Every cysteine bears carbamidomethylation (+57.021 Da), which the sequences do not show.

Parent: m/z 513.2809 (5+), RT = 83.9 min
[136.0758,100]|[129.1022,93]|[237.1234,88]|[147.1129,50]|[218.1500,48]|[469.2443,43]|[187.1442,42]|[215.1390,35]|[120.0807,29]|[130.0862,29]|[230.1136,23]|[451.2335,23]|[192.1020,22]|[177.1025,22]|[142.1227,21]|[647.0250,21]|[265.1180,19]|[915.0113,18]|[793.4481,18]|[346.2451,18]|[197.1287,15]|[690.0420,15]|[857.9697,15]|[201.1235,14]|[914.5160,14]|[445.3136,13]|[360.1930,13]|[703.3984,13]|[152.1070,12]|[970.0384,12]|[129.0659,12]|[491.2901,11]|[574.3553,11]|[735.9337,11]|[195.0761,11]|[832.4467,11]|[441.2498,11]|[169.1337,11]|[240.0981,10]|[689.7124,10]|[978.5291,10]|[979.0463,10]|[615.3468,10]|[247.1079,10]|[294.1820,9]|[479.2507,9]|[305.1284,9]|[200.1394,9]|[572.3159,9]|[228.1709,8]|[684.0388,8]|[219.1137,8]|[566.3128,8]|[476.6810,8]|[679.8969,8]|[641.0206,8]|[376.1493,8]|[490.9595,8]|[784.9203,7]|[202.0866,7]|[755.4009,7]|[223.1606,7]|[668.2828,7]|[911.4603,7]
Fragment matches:
147.1129,y1 +K
218.1500,y2 +A
346.2451,y3 +K
445.3136,y4 +V
223.1606,y4 2+
574.3553,y5 +E
703.3984,y6 +E
832.4467,y7 +E
615.3468,y10 2+ +RQL
735.9337,y12 2+ +LK
490.9595,y12 3+
793.4481,y13 2+ +D
857.9697,y14 2+ +E
572.3159,y14 3+
914.5160,y15 2+ +L
215.1390,b2 +LT
479.2507,b4 +YT
129.1022,y1-H2O
130.0862,y1-NH3
200.1394,y2-H2O
201.1235,y2-NH3
197.1287,b2-H2O
360.1930,b3-H2O
187.1442,a2
228.1709,int VK
230.1136,int TQ
237.1234,int TY-CO
247.1079,int TY-H2O
265.1180,int TY
136.0758,immonium Y
491.2901,y12 3+ 13C
915.0113,y15 2+ 13C
Ranking:
- LTYTQQLEDLKRQLEEEVKAK: 0.99
PTMs: none; Formula: C112H188N30O38; Calculated mass: 2561.3701 Da; Intensity explained: 66%; Taxon: Homo sapiens; Observed mass: 2561.368 Da; Residues whose order the peaks leave open: L1-T2, Y3-T4, L10-K11, R12-L14

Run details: Sampled organism(s): Homo sapiens. Experimental condition: clinical group: histologically normal; time: fetal; material: heart; extract: basic reversed-phase peptide fractionation; method: basic reversed-phase fractionation, LTQ Orbitrap Elite; fraction: 21. The protease here was trypsin. Fragmentation | HCD.